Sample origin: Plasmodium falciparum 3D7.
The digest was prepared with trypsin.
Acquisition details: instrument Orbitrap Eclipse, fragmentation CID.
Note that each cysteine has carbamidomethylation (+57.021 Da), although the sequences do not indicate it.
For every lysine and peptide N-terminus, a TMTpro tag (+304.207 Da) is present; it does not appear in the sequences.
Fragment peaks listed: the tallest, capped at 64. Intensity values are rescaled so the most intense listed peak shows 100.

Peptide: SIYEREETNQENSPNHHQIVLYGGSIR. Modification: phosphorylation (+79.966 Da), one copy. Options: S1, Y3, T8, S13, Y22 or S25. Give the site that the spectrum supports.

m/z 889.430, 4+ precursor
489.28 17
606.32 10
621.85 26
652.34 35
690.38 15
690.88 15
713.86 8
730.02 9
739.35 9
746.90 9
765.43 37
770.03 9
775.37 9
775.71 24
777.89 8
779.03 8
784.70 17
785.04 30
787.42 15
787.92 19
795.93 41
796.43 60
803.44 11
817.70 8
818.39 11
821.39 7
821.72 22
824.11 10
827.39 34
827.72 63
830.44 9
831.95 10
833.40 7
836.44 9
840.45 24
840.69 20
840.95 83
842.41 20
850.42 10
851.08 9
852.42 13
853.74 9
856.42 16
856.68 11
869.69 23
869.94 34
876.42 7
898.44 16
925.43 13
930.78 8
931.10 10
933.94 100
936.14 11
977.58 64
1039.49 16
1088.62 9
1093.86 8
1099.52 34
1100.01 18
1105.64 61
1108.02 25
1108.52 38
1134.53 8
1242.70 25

Looking at b9²⁺ at 713.86, b10²⁺ at 777.89 and b11²⁺ at 842.41, the match is with S13, not with T8. y14²⁺ at 795.93, y9 at 977.58 and y10 at 1105.64 can be matched with the modification on S13, but not with it on Y22. Agreement with b7²⁺ at 606.32, b10²⁺ at 777.89 and b11²⁺ at 842.41 is found for S13 but not for Y3. The residue carrying it is S13: SIYEREETNQENS[Phospho]PNHHQIVLYGGSIR.

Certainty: confident, 99%
Peaks accounted for:
489.28 → y5
652.34 → y6
765.43 → y7
977.58 → y9
1105.64 → y10
1242.70 → y11
621.85 → y11²⁺
690.38 → y12²⁺
795.93 → y14²⁺
606.32 → b7²⁺
713.86 → b9²⁺
777.89 → b10²⁺
842.41 → b11²⁺
1088.62 → y10-NH3
787.42 → y14-NH3²⁺
830.44 → y15-H3PO4²⁺
933.94 → b13-H3PO4²⁺
1039.49 → b15-H3PO4²⁺
1108.02 → b16-H3PO4²⁺
690.88 → y12²⁺+i
787.92 → y14-NH3²⁺+i
796.43 → y14²⁺+i
1108.52 → b16-H3PO4²⁺+i